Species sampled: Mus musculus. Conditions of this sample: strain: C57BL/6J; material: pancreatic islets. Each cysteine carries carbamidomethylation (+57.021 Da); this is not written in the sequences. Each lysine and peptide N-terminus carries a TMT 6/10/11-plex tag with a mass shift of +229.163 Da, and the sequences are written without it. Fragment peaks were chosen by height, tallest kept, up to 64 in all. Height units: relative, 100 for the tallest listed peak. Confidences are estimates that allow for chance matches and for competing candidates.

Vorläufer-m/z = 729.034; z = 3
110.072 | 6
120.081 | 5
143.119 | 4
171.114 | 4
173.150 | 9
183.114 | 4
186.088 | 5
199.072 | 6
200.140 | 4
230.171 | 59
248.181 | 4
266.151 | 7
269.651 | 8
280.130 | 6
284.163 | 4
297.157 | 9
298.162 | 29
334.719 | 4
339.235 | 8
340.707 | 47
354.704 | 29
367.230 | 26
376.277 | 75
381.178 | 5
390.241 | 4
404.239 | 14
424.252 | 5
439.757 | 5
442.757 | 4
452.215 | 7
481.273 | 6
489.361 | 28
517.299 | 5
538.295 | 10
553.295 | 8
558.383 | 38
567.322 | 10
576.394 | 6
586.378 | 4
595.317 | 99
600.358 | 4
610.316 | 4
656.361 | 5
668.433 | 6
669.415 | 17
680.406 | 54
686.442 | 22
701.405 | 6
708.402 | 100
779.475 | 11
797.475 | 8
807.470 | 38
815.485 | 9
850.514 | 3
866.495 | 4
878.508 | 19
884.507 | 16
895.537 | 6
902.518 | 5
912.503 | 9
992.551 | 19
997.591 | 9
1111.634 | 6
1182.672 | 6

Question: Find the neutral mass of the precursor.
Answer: The m/z less the proton mass (1.00728), all multiplied by 3, is 2184.080 Da.

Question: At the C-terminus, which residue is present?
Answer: It is lysine (K).

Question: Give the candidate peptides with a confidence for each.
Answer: HGGGGIVANLS[Phospho]EQS[Phospho]LK
Confidence in the match: 99%
Alternative assignments: none in contention

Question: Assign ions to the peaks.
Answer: 110.072 imm(H), 143.119 internal GI-CO, 171.114 internal GI, 186.088 internal AN, 230.171 intact tag, 269.651 b4++, 298.162 b5++, 339.235 a1+, 354.704 b6++, 367.230 b1+, 376.277 y1+, 404.239 b7++, 424.252 b2+, 439.757 b8++, 481.273 b3+, 489.361 y2+, 538.295 b4+, 558.383 y3-H3PO4+, 567.322 a5+, 595.317 b5+, 656.361 y3+, 680.406 a6+, 686.442 y4-H3PO4+, 708.402 b6+, 779.475 a7+, 807.470 b7+, 815.485 y5-H3PO4+, 850.514 a8+, 878.508 b8+, 992.551 b9+

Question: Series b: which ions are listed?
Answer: b1, b2, b3, b4, b5, b6, b7, b8 and b9.

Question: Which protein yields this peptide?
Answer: Protein phosphatase 1 regulatory subunit 7 (Ppp1r7, Q3UM45), residues 35 to 50.

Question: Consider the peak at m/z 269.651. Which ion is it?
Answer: The peak at m/z 269.651 comes from b4++, that is, the first 4 residues (HGGG), charge 2+.